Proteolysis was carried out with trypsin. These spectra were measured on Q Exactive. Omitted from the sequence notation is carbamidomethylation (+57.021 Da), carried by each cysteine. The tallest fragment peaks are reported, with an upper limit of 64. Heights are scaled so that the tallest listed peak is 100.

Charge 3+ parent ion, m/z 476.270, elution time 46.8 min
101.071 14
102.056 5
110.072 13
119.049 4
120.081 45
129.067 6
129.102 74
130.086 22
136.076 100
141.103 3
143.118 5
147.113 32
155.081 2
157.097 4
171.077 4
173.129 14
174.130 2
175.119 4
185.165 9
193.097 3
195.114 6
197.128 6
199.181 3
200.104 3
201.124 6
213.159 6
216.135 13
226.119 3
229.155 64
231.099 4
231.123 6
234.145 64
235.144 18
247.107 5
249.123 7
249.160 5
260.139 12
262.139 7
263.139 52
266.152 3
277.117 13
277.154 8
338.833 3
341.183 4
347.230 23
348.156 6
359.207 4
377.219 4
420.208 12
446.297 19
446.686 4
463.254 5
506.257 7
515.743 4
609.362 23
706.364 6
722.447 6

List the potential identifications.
{"TKFEAQIYVLSK": "99%"}

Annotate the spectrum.
y1 +K (147.113), y2 +S (234.145), y3 +L (347.230), y4 +V (446.297), y5 +Y (609.362), y6 +I (722.447), b3 +TKF (377.219), b4 +E (506.257), y1-H2O (129.102), y1-NH3 (130.086), y2-H2O (216.135), b3-H2O (359.207), int. LS-CO (173.129), int. VL-CO (185.165), int. AQ (200.104), int. LS (201.124), int. VL (213.159), int. YV-CO (235.144), int. FE-CO (249.123), int. IY-CO (249.160), int. YV (263.139), int. FE (277.117), int. IY (277.154), int. FEA (348.156), int. YVLS (463.254), Imm-Q (101.071), Imm-E (102.056), Imm-F (120.081), Imm-Y (136.076)

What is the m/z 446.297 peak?
m/z 446.297 = y4; the last 4 residues (VLSK), charge 1+.

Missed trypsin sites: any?
The chain stayed uncut after K2, which makes 1.